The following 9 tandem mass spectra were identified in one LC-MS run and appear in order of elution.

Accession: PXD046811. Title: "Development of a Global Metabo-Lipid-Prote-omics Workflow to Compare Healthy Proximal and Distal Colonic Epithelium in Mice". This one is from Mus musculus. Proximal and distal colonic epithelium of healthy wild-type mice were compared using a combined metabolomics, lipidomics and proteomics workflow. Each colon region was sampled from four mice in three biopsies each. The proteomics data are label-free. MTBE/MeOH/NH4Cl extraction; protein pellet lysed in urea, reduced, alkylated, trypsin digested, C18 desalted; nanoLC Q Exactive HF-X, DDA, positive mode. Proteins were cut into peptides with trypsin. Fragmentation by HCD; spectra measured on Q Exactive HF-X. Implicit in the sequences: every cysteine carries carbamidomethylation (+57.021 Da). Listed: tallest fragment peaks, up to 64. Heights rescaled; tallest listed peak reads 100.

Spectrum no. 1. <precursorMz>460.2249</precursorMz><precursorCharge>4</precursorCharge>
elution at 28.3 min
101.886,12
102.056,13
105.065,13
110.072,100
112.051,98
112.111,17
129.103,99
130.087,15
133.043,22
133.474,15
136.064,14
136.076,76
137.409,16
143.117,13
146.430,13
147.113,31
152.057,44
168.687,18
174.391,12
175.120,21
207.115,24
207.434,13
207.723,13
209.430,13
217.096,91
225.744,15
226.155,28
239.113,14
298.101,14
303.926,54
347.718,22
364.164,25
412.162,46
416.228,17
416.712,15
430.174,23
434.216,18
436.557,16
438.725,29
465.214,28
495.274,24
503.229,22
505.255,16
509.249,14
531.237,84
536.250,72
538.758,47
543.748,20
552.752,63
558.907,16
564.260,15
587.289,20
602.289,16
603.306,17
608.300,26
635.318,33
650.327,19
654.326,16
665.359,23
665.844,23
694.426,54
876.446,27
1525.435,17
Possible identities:
- MRQDPTHTHVVATCGK: probable
Molecular formula: C75H124N26O24S2
Calculated mass: 1836.8723 Da
Matched intensity: 35%
Species: Mus musculus
Fragment assignments:
110.072: imm(H)
129.103: y1-H2O+
130.087: y1-NH3+
133.043: imm(C(cam))
136.064: b2-NH3++
147.113: y1+
364.164: y3+
436.557: y12+++
465.214: y4+
531.237: b4+
536.250: y5+
543.748: b9-H2O++
552.752: b9++
602.289: b10++
635.318: y6+
654.326: y12++

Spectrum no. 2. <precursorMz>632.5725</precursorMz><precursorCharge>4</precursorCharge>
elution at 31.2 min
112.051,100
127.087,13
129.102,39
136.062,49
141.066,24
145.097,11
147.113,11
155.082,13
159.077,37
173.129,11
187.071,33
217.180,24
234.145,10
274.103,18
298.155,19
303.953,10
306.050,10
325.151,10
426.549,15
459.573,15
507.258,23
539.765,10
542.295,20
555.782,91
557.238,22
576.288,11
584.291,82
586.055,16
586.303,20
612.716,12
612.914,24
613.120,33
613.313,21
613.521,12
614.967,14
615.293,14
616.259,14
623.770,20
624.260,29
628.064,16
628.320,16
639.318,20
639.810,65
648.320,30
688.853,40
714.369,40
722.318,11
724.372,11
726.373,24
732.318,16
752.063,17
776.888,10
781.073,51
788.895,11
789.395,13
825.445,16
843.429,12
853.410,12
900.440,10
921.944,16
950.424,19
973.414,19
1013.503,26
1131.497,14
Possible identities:
- GESLGIKHEEAPGHRPTTNPNASK: probable
Molecular formula: C106H171N35O37
Calculated mass: 2526.2575 Da
Matched intensity: 31%
Species: Mus musculus
Fragment assignments:
129.102: y1-H2O+
147.113: y1+
159.077: a2+
187.071: b2+
234.145: y2+
274.103: b3+
459.573: y13+++
576.288: b11++
586.055: y22++++
586.303: y22++++ 13C
614.967: y17+++
628.064: precursor-H2O++++
628.320: precursor-NH3++++
688.853: y13++
714.369: y20+++
724.372: y14++
752.063: y21+++
781.073: y22+++
788.895: y15++
789.395: y15++ 13C
853.410: y16++
921.944: y17++

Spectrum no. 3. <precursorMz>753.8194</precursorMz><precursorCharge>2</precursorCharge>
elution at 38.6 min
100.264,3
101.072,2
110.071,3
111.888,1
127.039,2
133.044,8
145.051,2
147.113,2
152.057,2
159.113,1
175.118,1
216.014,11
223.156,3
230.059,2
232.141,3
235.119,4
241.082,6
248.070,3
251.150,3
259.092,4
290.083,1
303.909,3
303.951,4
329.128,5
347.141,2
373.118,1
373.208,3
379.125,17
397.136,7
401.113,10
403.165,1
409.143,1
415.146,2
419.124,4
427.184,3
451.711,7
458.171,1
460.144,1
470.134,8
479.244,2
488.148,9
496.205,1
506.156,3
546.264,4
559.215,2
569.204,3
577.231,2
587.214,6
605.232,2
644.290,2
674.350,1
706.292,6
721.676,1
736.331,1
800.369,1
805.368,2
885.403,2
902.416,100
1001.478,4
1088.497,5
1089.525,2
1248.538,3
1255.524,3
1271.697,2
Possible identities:
- EECSVPVCGQEGR: confident
Molecular formula: C58H95N19O24S2
Calculated mass: 1505.6239 Da
Matched intensity: 64%
Species: Mus musculus
Fragment assignments:
101.072: imm(Q)
133.044: imm(C(cam))
175.118: y1+
230.059: CS-H2O internal
232.141: y2+
241.082: b2-H2O+
248.070: CS internal
259.092: b2+
290.083: EC internal
329.128: CSV-H2O internal
347.141: CSV internal
401.113: b3-H2O+
419.124: b3+
451.711: y8++
488.148: b4-H2O+
506.156: b4+
546.264: y5+
577.231: a5+
587.214: b5-H2O+
605.232: b5+
706.292: y6+
805.368: y7+
885.403: y8-NH3+
902.416: y8+
1001.478: y9+
1248.538: y11+

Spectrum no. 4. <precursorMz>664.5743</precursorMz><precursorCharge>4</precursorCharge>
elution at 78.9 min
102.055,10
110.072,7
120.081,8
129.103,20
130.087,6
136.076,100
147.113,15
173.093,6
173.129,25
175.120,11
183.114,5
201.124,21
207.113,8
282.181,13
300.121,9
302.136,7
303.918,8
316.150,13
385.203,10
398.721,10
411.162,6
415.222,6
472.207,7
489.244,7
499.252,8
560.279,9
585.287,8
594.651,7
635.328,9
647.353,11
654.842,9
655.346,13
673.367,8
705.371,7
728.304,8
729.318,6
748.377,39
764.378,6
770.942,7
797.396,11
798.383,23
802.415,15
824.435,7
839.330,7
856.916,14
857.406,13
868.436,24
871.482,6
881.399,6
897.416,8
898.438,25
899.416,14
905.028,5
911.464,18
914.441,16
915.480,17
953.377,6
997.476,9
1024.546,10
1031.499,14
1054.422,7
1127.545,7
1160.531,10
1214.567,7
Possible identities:
- YSNRLYAYEPSDTALLYDNMKK: probable
Molecular formula: C119H179N29O38S
Calculated mass: 2654.2687 Da
Matched intensity: 44%
Species: Mus musculus
Fragment assignments:
102.055: imm(E)
129.103: y1-H2O+
130.087: y1-NH3+
136.076: imm(Y)
147.113: y1+
300.121: PSD internal
472.207: PSDTA internal
499.252: y13+++
585.287: PSDTAL internal
635.328: y5+
748.377: y13++
764.378: y19+++
797.396: b6+
798.383: y6+
868.436: b7+
911.464: y7+
1024.546: y8+
1031.499: b8+
1160.531: b9+

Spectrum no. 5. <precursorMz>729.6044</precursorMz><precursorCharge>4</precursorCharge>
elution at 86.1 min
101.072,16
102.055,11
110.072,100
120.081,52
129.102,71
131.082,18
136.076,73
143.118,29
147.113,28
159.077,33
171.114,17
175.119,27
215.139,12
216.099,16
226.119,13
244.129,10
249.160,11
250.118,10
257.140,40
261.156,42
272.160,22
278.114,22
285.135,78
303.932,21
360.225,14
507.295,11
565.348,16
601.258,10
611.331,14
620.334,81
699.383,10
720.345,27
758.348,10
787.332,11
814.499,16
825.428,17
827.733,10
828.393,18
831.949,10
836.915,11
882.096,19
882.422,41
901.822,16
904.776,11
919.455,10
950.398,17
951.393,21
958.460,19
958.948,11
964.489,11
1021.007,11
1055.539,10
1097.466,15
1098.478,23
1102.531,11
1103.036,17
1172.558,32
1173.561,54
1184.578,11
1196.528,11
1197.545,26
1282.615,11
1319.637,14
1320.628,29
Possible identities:
- TGLYNYYDDEKEKLQMVEMPLAHK: probable
Molecular formula: C130H199N31O41S2
Calculated mass: 2914.3881 Da
Matched intensity: 32%
Species: Mus musculus
Fragment assignments:
101.072: imm(Q)
102.055: imm(E)
110.072: imm(H)
129.102: y1-H2O+
131.082: a2+
136.076: imm(Y)
147.113: y1+
159.077: b2+
272.160: b3+
565.348: y5+
825.428: y7+
827.733: y20+++
882.096: y21+++
1021.007: y17++
1055.539: y9+
1102.531: y18++
1103.036: y18++ 13C

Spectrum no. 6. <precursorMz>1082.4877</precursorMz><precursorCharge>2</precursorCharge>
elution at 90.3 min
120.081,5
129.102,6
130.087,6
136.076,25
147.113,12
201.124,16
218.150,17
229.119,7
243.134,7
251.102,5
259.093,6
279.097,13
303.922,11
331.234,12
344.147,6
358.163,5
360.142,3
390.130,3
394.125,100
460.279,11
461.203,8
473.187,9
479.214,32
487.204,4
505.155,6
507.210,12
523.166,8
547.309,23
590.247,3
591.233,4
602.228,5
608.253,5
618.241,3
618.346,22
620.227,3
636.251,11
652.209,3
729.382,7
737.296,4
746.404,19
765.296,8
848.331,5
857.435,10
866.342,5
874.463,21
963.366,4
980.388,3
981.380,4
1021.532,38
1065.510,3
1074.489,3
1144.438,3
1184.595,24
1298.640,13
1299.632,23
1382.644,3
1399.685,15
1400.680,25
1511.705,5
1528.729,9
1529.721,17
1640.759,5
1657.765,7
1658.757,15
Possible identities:
- YDDIEETNYFQQASELAK: confident
Molecular formula: C95H138N22O36
Calculated mass: 2162.9644 Da
Matched intensity: 85%
Species: Mus musculus
Fragment assignments:
120.081: imm(F)
129.102: y1-H2O+
130.087: y1-NH3+
136.076: imm(Y)
147.113: y1+
201.124: y2-NH3+
218.150: y2+
229.119: DI internal
243.134: IE internal
251.102: a2+
259.093: EE internal
279.097: b2+
331.234: y3+
344.147: DDI internal
358.163: DIE internal
360.142: EET internal
394.125: b3+
460.279: y4+
473.187: DDIE internal
479.214: a4+
487.204: DIEE internal
507.210: b4+
547.309: y5+
608.253: a5+
618.241: b5-H2O+
618.346: y6+
636.251: b5+
729.382: y7-NH3+
737.296: a6+
746.404: y7+
765.296: b6+
848.331: b7-H2O+
857.435: y8-NH3+
866.342: b7+
874.463: y8+
963.366: b8-NH3+
980.388: b8+
1021.532: y9+
1184.595: y10+
1298.640: y11+
1399.685: y12+
1400.680: y12+ 13C
1511.705: y13-NH3+
1528.729: y13+
1529.721: y13+ 13C
1640.759: y14-NH3+
1657.765: y14+

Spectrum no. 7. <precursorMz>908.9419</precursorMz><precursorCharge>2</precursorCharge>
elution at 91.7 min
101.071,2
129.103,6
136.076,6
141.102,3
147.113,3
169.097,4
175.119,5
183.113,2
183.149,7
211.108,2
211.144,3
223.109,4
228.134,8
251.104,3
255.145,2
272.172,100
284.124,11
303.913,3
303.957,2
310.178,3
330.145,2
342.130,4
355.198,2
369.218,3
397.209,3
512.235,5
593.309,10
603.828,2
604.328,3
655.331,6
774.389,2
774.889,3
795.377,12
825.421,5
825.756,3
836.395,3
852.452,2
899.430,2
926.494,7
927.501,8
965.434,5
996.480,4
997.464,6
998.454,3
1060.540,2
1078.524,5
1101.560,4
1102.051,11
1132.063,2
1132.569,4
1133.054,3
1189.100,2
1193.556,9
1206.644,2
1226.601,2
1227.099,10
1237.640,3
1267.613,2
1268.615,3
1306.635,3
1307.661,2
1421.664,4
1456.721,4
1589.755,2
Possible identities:
- INPADIDLENEPWYK: confident
Molecular formula: C83H121N19O27
Calculated mass: 1815.8679 Da
Matched intensity: 28%
Fragment assignments:
129.103: y1-H2O+
136.076: imm(Y)
147.113: y1+
211.108: b2-NH3+
228.134: b2+
284.124: PAD internal
310.178: y2+
397.209: PADI internal
512.235: PADID internal
593.309: y4+
795.377: y13++
836.395: y6+
852.452: b8+
965.434: y7+
1078.524: y8+
1193.556: y9+
1306.635: y10+
1421.664: y11+
1589.755: y13+

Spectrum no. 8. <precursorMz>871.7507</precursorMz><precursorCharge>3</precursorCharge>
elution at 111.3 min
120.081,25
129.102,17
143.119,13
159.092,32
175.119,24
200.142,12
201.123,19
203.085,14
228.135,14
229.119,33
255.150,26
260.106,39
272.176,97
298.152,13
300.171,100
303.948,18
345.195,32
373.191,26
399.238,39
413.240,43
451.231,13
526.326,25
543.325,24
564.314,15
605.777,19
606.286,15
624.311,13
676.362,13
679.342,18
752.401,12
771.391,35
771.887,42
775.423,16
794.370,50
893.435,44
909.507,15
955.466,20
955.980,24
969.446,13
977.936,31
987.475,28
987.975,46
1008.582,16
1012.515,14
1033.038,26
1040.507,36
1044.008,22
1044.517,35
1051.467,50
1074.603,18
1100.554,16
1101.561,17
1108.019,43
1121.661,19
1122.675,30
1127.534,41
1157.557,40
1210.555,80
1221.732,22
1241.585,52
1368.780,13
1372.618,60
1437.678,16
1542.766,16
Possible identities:
- WLVLFCDEINLPDMDKYGTQR: probable
Molecular formula: C117H177N29O35S2
Calculated mass: 2612.2403 Da
Matched intensity: 34%
Species: Mus musculus
Fragment assignments:
120.081: imm(F)
159.092: imm(W)
175.119: y1+
272.176: a2+
300.171: b2+
399.238: b3+
605.777: y10++
624.311: y5+
752.401: y6+
977.936: y16++
1051.467: y17++
1108.019: y18++
1157.557: y19++
1210.555: y10+
1437.678: y12+

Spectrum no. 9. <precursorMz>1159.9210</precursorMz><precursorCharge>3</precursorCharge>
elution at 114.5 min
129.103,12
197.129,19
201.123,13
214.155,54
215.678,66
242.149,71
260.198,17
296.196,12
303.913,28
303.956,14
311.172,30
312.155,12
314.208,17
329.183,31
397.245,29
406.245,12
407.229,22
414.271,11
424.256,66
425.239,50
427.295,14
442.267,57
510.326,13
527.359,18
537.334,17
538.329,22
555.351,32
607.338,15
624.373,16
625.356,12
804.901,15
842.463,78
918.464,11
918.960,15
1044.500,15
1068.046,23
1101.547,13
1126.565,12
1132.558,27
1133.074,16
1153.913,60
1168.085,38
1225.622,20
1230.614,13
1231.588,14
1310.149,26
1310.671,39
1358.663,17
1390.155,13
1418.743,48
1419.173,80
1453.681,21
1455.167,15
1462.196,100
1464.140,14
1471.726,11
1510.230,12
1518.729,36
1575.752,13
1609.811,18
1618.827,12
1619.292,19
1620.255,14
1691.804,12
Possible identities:
- QLSLISGCGNLAEAVEGAVHIQECVPENLELK: confident
Molecular formula: C148H245N41O51S2
Calculated mass: 3476.7280 Da
Matched intensity: 69%
Species: Mus musculus
Fragment assignments:
129.103: y1-H2O+
197.129: VP internal
201.123: LS internal
214.155: a2+
242.149: b2+
260.198: y2+
296.196: LSL-H2O internal
311.172: b3-H2O+
312.155: b3-NH3+
314.208: LSL internal
329.183: b3+
414.271: a4+
424.256: b4-H2O+
425.239: b4-NH3+
427.295: LSLI internal
442.267: b4+
527.359: a5+
537.334: b5-H2O+
538.329: b5-NH3+
555.351: b5+
624.373: b6-H2O+
625.356: b6-NH3+
804.901: y13++
842.463: y7+
918.464: y16++
918.960: y16++ 13C
1068.046: y19++
1101.547: y9+
1126.565: b11-NH3+
1132.558: y20++
1153.913: precursor-H2O+++
1168.085: y21++
1230.614: y10+
1310.149: y24++
1358.663: y11+
1390.155: y25++
1453.681: y27-NH3++
1462.196: y27++
1471.726: y12+
1510.230: y28-NH3++
1518.729: y28++
1609.811: y30-H2O++
1618.827: y30++